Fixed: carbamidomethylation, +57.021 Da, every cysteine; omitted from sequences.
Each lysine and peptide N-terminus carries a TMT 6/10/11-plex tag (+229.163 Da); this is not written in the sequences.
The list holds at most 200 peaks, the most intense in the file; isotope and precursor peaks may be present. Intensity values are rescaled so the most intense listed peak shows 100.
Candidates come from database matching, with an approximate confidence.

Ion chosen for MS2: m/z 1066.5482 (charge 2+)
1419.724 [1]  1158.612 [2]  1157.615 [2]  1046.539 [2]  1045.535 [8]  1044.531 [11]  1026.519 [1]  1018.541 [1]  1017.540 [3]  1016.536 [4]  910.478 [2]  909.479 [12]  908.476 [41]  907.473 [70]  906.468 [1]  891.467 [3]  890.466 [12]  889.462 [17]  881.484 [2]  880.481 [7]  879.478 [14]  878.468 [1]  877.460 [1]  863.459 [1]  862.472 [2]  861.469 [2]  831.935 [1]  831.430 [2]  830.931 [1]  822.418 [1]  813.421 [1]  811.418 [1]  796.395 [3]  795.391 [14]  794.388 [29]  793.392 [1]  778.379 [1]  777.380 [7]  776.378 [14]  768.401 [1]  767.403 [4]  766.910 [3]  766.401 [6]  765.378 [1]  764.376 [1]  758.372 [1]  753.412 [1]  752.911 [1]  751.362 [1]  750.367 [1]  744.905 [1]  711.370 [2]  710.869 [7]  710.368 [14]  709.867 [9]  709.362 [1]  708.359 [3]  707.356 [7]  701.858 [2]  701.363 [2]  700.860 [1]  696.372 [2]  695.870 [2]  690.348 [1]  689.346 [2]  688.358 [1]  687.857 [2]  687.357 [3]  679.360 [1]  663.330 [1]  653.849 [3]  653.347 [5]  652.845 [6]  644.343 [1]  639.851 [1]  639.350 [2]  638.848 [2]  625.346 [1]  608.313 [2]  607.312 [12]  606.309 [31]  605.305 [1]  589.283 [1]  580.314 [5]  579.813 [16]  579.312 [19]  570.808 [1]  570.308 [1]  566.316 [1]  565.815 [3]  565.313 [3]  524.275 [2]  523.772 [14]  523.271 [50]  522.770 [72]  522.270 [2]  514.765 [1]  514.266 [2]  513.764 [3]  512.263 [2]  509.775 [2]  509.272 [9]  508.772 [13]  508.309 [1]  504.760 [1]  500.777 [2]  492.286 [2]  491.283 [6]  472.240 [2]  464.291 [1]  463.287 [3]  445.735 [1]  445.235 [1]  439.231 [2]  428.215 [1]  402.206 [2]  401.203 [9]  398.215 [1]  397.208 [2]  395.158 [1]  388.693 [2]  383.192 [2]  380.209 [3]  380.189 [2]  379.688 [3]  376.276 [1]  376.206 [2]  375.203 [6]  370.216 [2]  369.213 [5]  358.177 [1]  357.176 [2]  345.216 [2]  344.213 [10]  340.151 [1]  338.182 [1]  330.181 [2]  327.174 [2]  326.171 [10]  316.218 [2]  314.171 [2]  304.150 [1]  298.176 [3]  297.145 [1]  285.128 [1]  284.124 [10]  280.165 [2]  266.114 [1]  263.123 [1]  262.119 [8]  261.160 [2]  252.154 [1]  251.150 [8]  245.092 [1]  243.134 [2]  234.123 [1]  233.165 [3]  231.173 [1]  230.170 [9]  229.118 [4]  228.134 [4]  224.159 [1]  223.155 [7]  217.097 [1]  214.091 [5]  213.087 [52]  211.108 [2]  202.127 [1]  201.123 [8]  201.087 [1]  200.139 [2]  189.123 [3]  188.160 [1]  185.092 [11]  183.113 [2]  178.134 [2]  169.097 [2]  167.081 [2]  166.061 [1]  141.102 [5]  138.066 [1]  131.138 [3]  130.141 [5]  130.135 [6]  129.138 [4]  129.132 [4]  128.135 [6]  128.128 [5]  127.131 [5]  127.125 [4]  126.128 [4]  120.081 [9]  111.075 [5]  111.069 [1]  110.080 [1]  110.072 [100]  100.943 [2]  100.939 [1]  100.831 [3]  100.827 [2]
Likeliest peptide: NFDTSLHIFNLEAPDIG
ID confidence: near certain, 99%
Molecular formula: C94[13C]4H147N22[15N]O30 | Precursor error: +1.4 ppm | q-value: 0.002 | Source protein: Titin (Ttn, A2ASS6) | Species: Mus musculus | Peptide ends: one end was not made by the enzyme
Fragment matches: 110.072 is immonium H, 111.075 is immonium H 13C, 120.081 is immonium F, 126.128 is reporter ion, 127.125 is reporter ion, 127.131 is reporter ion, 128.128 is reporter ion, 128.135 is reporter ion, 129.132 is reporter ion, 129.138 is reporter ion, 130.135 is reporter ion, 130.141 is reporter ion, 131.138 is reporter ion, 141.102 is int AP-CO, 169.097 is int AP, 183.113 is int SL-H2O, 185.092 is int PD-CO, 189.123 is y_2, 200.139 is int NL-CO, 201.087 is int EA, 201.123 is int SL, 202.127 is int SL 13C, 213.087 is int PD, 214.091 is int PD 13C, 223.155 is int LH-CO, 224.159 is int LH-CO 13C, 228.134 is int NL, 229.118 is int DI, 230.170 is cleaved tag, 231.173 is cleaved tag 13C, 233.165 is int IF-CO, 234.123 is int FN-CO, 243.134 is int LE, 251.150 is int LH, 252.154 is int LH 13C, 261.160 is int IF, 262.119 is int FN, 263.123 is int FN 13C, 284.124 is int APD, 285.128 is int APD 13C, 304.150 is y_3, 314.171 is int LEA, 316.218 is a_1, 326.171 is int PDI, 327.174 is int PDI 13C, 338.182 is int SLH, 344.213 is b_1, 345.216 is b_1 13C, 357.176 is int NLE, 358.177 is int NLE 13C, 375.203 is int IFN, 376.206 is int IFN 13C, 383.192 is y_4-H2O, 397.208 is int APDI, 398.215 is int APDI 13C, 401.203 is y_4, 402.206 is y_4 13C, 428.215 is int NLEA, 439.231 is int TSLH, 463.287 is a_2, 464.291 is a_2 13C, 472.240 is y_5, 491.283 is b_2, 492.286 is b_2 13C, 512.263 is int HIFN, 570.308 is b_8-H2O²⁺, 570.808 is b_8-H2O²⁺ 13C, 579.312 is b_8²⁺, 579.813 is b_8²⁺ 13C, 580.314 is b_8²⁺ 13C2, 589.283 is b_3-NH3, 606.309 is b_3, 607.312 is b_3 13C, 608.313 is b_3 13C2, 652.845 is b_9²⁺, 653.347 is b_9²⁺ 13C, 653.849 is b_9²⁺ 13C2, 679.360 is a_4, 689.346 is b_4-H2O, 690.348 is b_4-H2O 13C, 700.860 is b_10-H2O²⁺, 707.356 is b_4, 708.359 is b_4 13C, 709.362 is b_4 13C2, 709.867 is b_10²⁺, 710.368 is b_10²⁺ 13C, 710.869 is b_10²⁺ 13C2, 711.370 is b_10²⁺ 13C3, 776.378 is b_5-H2O, 777.380 is b_5-H2O 13C, 778.379 is b_5-H2O 13C2, 794.388 is b_5, 795.391 is b_5 13C, 796.395 is b_5 13C2, 822.418 is b_12-NH3²⁺, 830.931 is b_12²⁺, 831.430 is b_12²⁺ 13C, 831.935 is b_12²⁺ 13C2, 879.478 is a_6, 880.481 is a_6 13C, 881.484 is a_6 13C2, 889.462 is b_6-H2O, 890.466 is b_6-H2O 13C, 891.467 is b_6-H2O 13C2, 906.468 is b_14-NH3²⁺, 907.473 is b_6, 908.476 is b_6 13C, 909.479 is b_6 13C2, 910.478 is b_6 13C3, 1016.536 is a_7, 1017.540 is a_7 13C, 1018.541 is a_7 13C2, 1026.519 is b_7-H2O, 1044.531 is b_7, 1045.535 is b_7 13C, 1046.539 is b_7 13C2, 1157.615 is b_8, 1158.612 is b_8 13C

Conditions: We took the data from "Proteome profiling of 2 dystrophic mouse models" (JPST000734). The sample was sourced from Mus musculus. Sample details: strain: C57BL/6 background; material: tibialis anterior muscle; health: mixed: healthy and Duchenne muscular dystrophy models; time: 80 weeks of age; multiplexed genotypes: wild type, mdx, mdx52 (3 mice each); fraction: IEF fraction 16. The digesting enzyme was trypsin. Fragment spectra were generated by HCD and measured on Q Exactive.